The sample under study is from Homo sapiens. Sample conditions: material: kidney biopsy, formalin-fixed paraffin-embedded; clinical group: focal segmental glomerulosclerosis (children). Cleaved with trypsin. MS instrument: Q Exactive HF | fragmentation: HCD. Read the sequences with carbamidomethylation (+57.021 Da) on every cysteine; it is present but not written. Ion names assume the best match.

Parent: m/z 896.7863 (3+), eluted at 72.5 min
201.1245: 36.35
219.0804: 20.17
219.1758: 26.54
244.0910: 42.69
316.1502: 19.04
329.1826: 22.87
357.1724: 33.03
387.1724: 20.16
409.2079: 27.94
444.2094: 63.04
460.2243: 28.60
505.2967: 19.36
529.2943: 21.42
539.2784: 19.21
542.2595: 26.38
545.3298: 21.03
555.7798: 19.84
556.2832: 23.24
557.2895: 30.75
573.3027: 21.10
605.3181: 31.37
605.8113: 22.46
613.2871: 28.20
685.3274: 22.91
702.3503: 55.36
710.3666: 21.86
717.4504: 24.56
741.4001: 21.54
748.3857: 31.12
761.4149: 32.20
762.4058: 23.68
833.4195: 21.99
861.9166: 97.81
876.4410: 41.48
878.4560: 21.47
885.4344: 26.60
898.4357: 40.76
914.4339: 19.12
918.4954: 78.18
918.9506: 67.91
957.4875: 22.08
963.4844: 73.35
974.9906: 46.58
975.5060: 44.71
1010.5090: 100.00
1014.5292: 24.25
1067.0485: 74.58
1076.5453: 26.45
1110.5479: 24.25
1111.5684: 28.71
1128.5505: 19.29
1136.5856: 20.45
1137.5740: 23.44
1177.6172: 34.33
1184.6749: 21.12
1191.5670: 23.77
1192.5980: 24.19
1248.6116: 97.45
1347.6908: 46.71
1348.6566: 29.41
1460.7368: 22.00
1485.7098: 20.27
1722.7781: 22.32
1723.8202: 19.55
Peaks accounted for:
y5	505.2967
y8	748.3857
y9	885.4344
y14	1485.7098
y18^2	957.4875
b2	219.0804
y17-NH3^2	898.4357
b4-H2O	387.1724
Best match: AM[+15.9949]SVEQLTDVLMNEILHGADGTSIK [0.90]
Theoretical neutral mass: 2687.3146 Da
Precursor error: +8.3 ppm
Matched intensity: 9%
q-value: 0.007
Measured neutral mass: 2687.337 Da
Order not fixed by the main ion series: A1-M2, S3-L7, T8-L11, M12-L16, G18-D20, G21-K25